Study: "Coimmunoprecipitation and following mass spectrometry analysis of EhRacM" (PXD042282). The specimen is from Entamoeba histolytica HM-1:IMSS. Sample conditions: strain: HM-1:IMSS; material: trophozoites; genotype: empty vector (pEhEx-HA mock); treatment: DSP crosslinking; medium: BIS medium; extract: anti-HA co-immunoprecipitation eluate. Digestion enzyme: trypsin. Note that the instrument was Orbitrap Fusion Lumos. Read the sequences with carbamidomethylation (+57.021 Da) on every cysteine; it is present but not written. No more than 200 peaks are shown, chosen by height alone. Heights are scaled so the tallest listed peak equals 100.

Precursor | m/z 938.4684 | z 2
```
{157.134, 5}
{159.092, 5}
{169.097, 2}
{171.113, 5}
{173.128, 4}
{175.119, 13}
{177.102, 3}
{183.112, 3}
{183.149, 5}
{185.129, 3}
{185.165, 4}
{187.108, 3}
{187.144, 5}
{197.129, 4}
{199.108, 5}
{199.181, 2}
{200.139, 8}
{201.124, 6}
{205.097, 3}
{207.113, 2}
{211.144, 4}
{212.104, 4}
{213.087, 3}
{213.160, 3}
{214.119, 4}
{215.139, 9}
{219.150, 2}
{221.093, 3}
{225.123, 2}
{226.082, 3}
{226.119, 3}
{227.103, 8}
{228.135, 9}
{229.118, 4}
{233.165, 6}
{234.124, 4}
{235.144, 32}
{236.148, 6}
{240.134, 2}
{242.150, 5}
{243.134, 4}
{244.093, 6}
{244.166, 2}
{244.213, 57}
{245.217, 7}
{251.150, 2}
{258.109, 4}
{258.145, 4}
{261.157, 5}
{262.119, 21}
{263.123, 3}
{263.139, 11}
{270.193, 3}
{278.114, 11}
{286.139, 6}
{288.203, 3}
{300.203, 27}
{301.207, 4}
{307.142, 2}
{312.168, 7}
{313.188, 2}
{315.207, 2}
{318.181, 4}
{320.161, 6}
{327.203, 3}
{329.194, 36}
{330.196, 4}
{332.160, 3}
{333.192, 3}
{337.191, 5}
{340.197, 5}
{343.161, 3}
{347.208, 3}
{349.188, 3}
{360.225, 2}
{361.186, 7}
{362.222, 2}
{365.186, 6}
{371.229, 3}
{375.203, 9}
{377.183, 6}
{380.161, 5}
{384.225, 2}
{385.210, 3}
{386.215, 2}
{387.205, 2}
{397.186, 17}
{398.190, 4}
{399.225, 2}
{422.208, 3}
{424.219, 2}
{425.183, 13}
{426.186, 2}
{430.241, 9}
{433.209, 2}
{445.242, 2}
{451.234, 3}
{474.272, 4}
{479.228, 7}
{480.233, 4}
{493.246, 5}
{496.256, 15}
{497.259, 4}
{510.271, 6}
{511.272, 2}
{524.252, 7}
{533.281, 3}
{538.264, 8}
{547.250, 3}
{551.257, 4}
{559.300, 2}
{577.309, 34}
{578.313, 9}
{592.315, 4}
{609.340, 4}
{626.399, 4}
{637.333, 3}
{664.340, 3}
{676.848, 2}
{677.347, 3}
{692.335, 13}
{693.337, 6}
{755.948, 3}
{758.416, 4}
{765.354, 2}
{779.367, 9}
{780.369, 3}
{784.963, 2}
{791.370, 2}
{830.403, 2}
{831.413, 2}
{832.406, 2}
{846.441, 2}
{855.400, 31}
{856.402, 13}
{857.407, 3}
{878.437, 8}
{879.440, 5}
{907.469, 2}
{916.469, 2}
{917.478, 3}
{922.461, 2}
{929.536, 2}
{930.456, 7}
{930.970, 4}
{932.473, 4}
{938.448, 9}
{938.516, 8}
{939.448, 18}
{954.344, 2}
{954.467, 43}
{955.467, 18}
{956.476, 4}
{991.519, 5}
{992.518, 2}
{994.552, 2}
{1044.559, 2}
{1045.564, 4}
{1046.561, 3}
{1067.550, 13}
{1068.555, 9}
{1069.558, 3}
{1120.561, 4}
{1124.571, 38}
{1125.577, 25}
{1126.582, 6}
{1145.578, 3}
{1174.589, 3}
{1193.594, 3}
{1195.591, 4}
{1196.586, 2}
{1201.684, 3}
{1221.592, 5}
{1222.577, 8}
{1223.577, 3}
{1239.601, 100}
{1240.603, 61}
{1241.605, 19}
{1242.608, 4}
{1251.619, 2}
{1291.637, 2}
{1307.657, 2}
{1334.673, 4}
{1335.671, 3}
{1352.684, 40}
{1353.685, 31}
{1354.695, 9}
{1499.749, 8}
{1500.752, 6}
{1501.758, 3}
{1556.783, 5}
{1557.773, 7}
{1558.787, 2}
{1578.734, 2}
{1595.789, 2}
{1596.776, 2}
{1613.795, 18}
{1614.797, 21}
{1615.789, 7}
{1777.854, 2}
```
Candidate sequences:
1) VYGGFLN[+0.9840]GIVYDFTPGR 99%
Theoretical neutral mass: 1874.9203 Da
Error: +1.0 ppm
Share of listed intensity explained: 63%
Backbone bonds with an ion: 14 of 16
Source protein: ethanolamine kinase (EHI_148580, C4LT28)
Protein positions: 119-135
Protein's organism: Entamoeba histolytica
Observed mass: 1874.922 Da
Marked peaks: 171.113 -> GI internal, 175.119 -> y1, 177.102 -> GF-CO internal, 185.165 -> IV-CO internal, 199.108 -> TP internal, 201.124 -> LN[+0.9840]-CO internal, 205.097 -> GF internal, 213.160 -> IV internal, 221.093 -> YG internal, 229.118 -> LN[+0.9840] internal, 233.165 -> FL-CO internal, 235.144 -> a2, 236.148 -> a2 M+1, 261.157 -> FL internal, 262.119 -> GGF internal, 263.123 -> GGF internal M+1, 263.139 -> b2, 278.114 -> YGG internal, 286.139 -> LN[+0.9840]G internal, 312.168 -> y3-NH3, 318.181 -> GFL internal, 320.161 -> b3, 329.194 -> y3, 330.196 -> y3 M+1, 349.188 -> a4, 375.203 -> GGFL internal, 377.183 -> b4, 385.210 -> N[+0.9840]GIV internal, 399.225 -> LN[+0.9840]GI internal, 425.183 -> YGGF internal, 426.186 -> YGGF internal M+1, 430.241 -> y4, 433.209 -> GFLN[+0.9840] internal, 496.256 -> a5, 497.259 -> a5 M+1, 524.252 -> b5, 559.300 -> y5-H2O, 577.309 -> y5, 578.313 -> y5 M+1, 609.340 -> a6, 637.333 -> b6, 676.848 -> y12(2+), 677.347 -> y12(2+) M+1, 692.335 -> y6, 693.337 -> y6 M+1, 791.370 -> b8-H2O, 855.400 -> y7, 856.402 -> y7 M+1, 857.407 -> y7 M+2, 922.461 -> b9, 954.467 -> y8, 955.467 -> y8 M+1, 956.476 -> y8 M+2, 1067.550 -> y9, 1068.555 -> y9 M+1, 1069.558 -> y9 M+2, 1124.571 -> y10, 1125.577 -> y10 M+1, 1126.582 -> y10 M+2, 1221.592 -> y11-H2O, 1222.577 -> y11-NH3, 1223.577 -> y11-NH3 M+1, 1239.601 -> y11, 1240.603 -> y11 M+1, 1241.605 -> y11 M+2, 1242.608 -> y11 M+3, 1334.673 -> y12-H2O, 1335.671 -> y12-H2O M+1, 1352.684 -> y12, 1353.685 -> y12 M+1, 1354.695 -> y12 M+2, 1499.749 -> y13, 1500.752 -> y13 M+1, 1501.758 -> y13 M+2, 1556.783 -> y14, 1557.773 -> y14 M+1, 1558.787 -> y14 M+2, 1595.789 -> y15-H2O, 1613.795 -> y15, 1614.797 -> y15 M+1, 1615.789 -> y15 M+2